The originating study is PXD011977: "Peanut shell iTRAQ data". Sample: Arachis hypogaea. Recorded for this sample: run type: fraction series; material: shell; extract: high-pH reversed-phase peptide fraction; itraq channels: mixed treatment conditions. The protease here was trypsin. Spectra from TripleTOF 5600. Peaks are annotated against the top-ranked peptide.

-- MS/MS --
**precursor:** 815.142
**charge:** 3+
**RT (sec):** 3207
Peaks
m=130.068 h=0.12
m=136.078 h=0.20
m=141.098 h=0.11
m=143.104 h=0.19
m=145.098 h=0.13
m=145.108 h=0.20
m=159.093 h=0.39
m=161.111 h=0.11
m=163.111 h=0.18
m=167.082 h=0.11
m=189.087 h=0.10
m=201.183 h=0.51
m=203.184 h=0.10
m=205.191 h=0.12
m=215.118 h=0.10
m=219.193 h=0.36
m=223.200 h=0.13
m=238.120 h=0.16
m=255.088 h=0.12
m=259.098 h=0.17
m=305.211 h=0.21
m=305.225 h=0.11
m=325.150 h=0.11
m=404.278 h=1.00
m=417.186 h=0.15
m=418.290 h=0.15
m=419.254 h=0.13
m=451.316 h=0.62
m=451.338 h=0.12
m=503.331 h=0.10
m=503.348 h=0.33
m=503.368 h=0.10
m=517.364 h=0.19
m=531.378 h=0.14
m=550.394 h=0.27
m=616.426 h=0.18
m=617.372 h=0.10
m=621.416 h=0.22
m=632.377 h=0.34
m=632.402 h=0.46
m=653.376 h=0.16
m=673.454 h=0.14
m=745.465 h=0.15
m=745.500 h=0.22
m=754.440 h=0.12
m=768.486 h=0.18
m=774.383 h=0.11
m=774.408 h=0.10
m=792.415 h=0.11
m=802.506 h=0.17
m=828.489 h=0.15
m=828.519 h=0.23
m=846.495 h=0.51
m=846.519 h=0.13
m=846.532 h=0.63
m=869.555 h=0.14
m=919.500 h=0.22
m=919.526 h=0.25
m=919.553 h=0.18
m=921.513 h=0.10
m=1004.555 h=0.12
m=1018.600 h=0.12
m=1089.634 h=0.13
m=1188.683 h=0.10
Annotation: 451.316 (y1 +K(itraq8)), 550.394 (y2 +V), 621.416 (y3 +A), 768.486 (y4 +F), 869.555 (y5 +T), 404.278 (b1 +(itraq8)-V), 517.364 (b2 +I), 632.402 (b3 +D), 745.465 (b4 +L), 846.519 (b5 +T), 1188.683 (b9), 828.519 (b5-H2O), 159.093 (imm W), 305.211 (intact tag)
Best candidate: (itraq8)-VIDLTPSASSLWTFAVK(itraq8), probability 0.99
PTMs: an iTRAQ 8-plex tag on the N-terminus and an iTRAQ 8-plex tag on K17
Elemental formula: C100[13C]14H183N25[15N]2O31
Calculated monoisotopic mass: 2442.3984 Da
Explained intensity: 33%
Protein match: Enoyl reductase (ER) domain-containing protein (Ahy_A03g015867, A0A445E1I0)
Organism: Arachis hypogaea
Observed mass: 2442.404 Da
Order not shown by the fragments: P6-S9, S10-W12